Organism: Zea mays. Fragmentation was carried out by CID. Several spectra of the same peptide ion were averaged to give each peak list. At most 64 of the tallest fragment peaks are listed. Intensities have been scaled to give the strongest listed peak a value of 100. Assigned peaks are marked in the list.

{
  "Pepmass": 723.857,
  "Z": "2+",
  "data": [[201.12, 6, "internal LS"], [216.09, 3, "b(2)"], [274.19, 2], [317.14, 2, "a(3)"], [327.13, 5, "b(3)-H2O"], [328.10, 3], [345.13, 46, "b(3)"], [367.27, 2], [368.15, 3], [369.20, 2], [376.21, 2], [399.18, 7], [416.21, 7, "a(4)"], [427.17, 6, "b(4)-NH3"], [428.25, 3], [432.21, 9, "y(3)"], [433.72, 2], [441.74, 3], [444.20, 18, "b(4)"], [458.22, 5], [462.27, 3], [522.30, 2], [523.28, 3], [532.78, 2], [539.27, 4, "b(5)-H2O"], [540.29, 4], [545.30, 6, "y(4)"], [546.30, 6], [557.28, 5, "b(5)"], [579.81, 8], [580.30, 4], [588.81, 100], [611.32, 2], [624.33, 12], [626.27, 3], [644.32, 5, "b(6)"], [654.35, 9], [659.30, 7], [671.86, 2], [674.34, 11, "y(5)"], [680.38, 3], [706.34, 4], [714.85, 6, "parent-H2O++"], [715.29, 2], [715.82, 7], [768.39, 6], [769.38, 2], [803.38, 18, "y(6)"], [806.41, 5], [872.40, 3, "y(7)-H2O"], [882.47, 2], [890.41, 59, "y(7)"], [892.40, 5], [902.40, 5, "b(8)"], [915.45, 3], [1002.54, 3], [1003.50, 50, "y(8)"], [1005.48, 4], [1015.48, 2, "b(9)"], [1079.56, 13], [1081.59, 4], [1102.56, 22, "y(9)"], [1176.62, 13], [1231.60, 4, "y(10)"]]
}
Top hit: TNEVLSEEIQER (prob. 99%)
Modified residues: none
Chemical formula: C59H99N17O25
Monoisotopic mass: 1445.6998 Da